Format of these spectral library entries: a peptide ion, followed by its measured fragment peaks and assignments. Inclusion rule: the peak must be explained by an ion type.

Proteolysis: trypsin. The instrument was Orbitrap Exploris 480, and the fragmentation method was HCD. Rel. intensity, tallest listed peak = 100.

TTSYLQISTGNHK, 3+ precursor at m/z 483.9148
101.071	21	Imm-Q
110.071	27	Imm-H
129.102	100	y1-18
130.086	48	y1-17
136.076	56	Imm-Y
147.113	50	y1
185.092	23	b2-18
203.103	22	b2
556.289	17	y5
643.320	51	y6
694.344	47	b6
756.401	32	y7
884.463	18	y8
Conf.: strong, 95%